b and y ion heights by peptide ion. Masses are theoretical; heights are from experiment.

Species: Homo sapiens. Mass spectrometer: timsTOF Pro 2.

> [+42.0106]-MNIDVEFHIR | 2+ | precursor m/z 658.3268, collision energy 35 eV
288.1013	100	b2
288.2030	24	y2
401.1853	94	b3
516.2123	27	b4
572.3303	65	y4
615.2807	42	b5
701.3729	27	y5
800.4413	27	y6
915.4683	97	y7
1028.5524	13	y8
1142.5953	29	y9

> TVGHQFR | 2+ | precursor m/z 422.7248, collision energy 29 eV
322.1874	31	y2
450.2459	53	y3
587.3049	100	y4
644.3263	86	y5
743.3947	24	y6

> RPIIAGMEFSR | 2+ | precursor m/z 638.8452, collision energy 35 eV
367.2452	33	b3
409.2194	100	y3
480.3293	41	b4
538.2620	97	y4
608.3879	71	b6
669.3025	13	y5
726.3239	49	y6
739.4283	93	b7
797.3610	53	y7
868.4709	13	b8
910.4451	33	y8
1015.5394	65	b9
1023.5292	13	y9
1102.5714	47	b10
1120.5819	80	y10

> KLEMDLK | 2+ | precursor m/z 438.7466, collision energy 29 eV
242.1863	23	b2
260.1969	100	y2
371.2289	29	b3
375.2238	46	y3
502.2694	27	b4
506.2643	35	y4
617.2963	53	b5
635.3069	79	y5
730.3804	22	b6
748.3909	91	y6

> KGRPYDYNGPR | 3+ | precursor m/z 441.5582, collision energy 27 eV
329.1932	10	y3
443.2361	100	y4
491.2249	76	y8^2
497.7407	72	b8^2
569.2755	90	y9^2
597.7861	50	y10^2
602.3409	63	b5
606.2994	70	y5
717.3679	21	b6
721.3264	28	y6
884.3897	42	y7
981.4424	52	y8

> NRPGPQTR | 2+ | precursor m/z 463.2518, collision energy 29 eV
271.1513	45	b2
276.1666	23	y2
404.2252	8	y3
425.2256	45	b4
501.2780	23	y4
522.2783	42	b5
558.2994	46	y5
650.3369	60	b6
655.3522	100	y6
751.3846	8	b7